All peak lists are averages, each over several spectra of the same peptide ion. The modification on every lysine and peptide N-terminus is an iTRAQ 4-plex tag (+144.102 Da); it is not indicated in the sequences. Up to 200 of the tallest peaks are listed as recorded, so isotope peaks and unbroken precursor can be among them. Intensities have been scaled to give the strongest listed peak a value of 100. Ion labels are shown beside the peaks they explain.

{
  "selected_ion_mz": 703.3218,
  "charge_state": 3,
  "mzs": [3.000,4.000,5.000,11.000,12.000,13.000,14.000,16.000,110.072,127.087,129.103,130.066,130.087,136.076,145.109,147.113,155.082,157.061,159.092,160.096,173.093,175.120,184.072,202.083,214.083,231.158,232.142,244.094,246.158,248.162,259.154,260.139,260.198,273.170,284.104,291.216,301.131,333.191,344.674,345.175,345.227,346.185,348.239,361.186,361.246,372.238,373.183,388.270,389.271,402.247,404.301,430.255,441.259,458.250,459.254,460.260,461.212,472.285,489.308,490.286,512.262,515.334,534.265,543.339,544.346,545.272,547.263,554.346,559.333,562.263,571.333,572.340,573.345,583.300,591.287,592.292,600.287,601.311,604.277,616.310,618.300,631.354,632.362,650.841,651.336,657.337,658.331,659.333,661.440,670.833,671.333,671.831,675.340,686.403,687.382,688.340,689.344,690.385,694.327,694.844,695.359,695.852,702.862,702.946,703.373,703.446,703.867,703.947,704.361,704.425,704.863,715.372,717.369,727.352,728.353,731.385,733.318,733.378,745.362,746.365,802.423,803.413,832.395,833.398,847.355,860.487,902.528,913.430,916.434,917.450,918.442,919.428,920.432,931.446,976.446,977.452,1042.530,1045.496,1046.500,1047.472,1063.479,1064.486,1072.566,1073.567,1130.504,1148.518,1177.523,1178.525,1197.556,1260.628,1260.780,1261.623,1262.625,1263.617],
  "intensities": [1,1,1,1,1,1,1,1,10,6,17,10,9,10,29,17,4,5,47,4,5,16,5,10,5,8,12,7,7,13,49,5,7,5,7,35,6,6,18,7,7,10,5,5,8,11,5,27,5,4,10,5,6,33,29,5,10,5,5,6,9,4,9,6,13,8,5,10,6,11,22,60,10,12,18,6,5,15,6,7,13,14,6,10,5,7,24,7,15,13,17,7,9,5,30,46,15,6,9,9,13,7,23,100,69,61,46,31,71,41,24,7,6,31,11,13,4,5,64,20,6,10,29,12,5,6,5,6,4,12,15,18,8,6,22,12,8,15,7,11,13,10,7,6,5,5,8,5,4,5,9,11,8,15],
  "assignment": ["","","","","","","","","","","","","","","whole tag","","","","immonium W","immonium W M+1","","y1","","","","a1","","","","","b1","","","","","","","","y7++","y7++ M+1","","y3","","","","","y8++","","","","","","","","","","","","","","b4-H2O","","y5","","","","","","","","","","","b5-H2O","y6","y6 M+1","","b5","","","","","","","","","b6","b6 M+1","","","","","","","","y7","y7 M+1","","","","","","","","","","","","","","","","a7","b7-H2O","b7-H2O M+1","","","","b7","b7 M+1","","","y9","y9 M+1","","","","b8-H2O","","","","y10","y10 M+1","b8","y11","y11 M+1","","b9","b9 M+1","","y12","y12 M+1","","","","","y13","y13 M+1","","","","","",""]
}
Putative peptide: NPSSAGSWNSGSSGPGSTGNR (0.99)
Intensity explained: 31%; Stretches of unproven order: P2-A5, S17-T18, G19-N20

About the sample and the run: The sample originates from Plasmodium falciparum. For these spectra the fragmentation method was HCD.